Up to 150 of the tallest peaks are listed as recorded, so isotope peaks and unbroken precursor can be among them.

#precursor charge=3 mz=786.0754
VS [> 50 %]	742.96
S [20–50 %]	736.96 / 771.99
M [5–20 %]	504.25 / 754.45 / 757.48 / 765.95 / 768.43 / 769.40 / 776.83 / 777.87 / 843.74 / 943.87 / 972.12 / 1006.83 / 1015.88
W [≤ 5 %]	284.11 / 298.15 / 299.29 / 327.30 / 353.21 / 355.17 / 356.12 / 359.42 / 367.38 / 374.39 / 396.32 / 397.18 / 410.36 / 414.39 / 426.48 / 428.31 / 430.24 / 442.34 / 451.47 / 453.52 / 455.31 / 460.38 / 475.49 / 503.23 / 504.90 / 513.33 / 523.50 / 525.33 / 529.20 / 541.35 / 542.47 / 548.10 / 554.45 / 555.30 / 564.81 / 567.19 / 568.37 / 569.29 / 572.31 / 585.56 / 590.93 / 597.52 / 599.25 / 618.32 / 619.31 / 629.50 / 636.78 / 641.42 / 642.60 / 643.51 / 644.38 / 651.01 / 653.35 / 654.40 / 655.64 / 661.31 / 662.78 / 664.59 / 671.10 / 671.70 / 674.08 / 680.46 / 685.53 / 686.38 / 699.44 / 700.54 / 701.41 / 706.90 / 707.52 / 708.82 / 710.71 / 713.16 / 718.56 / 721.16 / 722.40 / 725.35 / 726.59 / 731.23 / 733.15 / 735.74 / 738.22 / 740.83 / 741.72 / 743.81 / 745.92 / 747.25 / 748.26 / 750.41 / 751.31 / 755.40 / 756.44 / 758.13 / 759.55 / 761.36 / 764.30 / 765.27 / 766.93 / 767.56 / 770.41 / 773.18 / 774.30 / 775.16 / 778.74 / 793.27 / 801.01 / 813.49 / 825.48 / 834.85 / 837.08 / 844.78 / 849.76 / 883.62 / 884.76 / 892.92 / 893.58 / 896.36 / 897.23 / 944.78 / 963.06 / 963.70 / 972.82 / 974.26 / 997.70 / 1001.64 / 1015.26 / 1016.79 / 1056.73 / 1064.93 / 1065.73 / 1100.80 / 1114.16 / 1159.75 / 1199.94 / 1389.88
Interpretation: (carb)-SPVSGTVTATNEDVAKDPGLINK [good, 85%]; or something unlisted [speculative, 15%]
PTMs: carbamylation on the N-terminus
Elemental formula: C99H166N28O38
Precursor error: +5.3 ppm
Bonds covered: 11 of 22
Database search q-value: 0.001
Protein: Glycine cleavage system H protein (gcvH, A0A1E7YWM3)
Position in protein: 65-87
Residues the ladder does not order: P2-V3, T10-A15, P18-K23
Fragment matches: b4 at 414.39, y6 at 641.42, b7-H2O at 653.35, b7-H2O isotope at 654.40, b15++ at 736.96, y22+++ at 742.96, b8-H2O at 754.45, b8-H2O isotope at 755.40, y7 at 756.44, y14++ at 757.48, y15++ at 793.27, y16++ at 843.74, y17++ at 892.92, y18++ at 943.87, y19++ at 972.12, y20++ at 1015.88

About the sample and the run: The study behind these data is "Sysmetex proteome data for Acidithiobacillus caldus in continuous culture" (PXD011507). The sample was obtained from Acidithiobacillus caldus. Reference proteome of the acidophilic sulfur-oxidising bacterium Acidithiobacillus caldus grown axenically in continuous culture, part of a biomining project studying planktonic and biofilm cells of single and mixed acidophile cultures on chalcopyrite. Recorded for this sample: strain: DSM 8584; genome: GCF_000175575.2; setting: axenic continuous culture, 38 °C; medium: Mackintosh basal salt medium with 5 mM potassium tetrathionate, pH 2.0. Proteolysis: trypsin. Measured on LTQ Orbitrap Elite (CID). Fragment masses are of low resolution, good to about 0.5 m/z.